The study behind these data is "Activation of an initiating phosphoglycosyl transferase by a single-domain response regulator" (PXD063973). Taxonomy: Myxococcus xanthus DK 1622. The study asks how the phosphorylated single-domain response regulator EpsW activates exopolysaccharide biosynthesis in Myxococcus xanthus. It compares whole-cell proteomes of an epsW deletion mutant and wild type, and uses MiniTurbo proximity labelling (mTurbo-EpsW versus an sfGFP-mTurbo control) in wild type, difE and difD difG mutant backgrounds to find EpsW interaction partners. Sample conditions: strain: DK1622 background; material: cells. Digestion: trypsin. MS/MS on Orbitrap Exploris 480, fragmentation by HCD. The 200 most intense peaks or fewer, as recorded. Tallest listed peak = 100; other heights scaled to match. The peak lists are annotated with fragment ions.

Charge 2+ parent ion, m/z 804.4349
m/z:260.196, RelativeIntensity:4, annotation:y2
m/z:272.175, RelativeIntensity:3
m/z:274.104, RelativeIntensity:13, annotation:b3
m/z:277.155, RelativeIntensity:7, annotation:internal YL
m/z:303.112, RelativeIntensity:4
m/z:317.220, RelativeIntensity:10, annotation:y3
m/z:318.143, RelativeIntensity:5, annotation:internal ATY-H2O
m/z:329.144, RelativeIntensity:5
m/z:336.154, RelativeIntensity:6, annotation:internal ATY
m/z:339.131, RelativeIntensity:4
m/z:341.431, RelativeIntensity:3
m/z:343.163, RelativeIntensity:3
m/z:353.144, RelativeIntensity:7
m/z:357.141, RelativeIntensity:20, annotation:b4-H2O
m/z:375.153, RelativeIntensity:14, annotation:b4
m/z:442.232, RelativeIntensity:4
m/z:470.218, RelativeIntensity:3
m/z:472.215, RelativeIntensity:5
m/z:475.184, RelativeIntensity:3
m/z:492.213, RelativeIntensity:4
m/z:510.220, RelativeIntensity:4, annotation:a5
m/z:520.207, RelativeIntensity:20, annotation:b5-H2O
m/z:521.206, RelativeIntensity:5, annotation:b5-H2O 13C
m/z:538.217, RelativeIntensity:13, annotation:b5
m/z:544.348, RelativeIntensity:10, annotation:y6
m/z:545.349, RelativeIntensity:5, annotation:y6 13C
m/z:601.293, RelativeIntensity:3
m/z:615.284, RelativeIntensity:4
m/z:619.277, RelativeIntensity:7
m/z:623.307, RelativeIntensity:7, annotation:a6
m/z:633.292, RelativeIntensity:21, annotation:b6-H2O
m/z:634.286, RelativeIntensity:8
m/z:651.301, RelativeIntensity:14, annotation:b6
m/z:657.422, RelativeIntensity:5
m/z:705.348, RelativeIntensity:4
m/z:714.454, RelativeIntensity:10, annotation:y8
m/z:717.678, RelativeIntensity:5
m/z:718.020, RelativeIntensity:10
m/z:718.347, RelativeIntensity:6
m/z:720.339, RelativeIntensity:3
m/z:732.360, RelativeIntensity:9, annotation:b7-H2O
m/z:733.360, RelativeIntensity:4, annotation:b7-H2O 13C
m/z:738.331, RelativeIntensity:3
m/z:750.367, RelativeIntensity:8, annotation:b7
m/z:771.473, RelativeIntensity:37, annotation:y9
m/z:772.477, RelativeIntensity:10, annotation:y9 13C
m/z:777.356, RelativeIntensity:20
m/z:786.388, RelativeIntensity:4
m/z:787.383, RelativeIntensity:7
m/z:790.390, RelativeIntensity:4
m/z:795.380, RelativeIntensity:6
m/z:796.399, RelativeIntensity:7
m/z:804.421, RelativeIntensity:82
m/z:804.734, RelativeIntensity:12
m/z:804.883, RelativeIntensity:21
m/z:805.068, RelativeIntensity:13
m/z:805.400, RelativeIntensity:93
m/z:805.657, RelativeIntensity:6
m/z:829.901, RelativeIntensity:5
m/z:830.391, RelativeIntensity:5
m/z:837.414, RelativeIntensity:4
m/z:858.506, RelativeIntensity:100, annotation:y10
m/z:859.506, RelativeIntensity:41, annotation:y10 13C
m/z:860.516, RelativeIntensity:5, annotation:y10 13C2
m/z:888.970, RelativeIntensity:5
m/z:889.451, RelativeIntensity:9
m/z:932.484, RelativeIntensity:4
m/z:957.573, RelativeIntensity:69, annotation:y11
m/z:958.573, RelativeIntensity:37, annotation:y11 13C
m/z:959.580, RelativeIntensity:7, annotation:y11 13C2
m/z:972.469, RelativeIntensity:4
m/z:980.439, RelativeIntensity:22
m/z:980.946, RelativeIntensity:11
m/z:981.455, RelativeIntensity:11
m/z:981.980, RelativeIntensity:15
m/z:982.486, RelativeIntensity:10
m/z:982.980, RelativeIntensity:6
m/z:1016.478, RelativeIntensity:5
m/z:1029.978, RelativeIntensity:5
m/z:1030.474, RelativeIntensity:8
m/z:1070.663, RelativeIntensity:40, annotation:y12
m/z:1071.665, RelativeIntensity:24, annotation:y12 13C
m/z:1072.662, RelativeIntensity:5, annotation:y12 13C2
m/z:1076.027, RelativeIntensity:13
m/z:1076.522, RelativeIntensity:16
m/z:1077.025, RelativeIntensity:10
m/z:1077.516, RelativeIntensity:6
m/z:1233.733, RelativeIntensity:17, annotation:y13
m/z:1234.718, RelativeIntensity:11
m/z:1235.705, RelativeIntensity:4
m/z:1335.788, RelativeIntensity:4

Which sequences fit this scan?
SDATYLVSGGLGGLGLK, high

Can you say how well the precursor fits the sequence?
-0.9 ppm, based on a calculated m/z of 804.4356.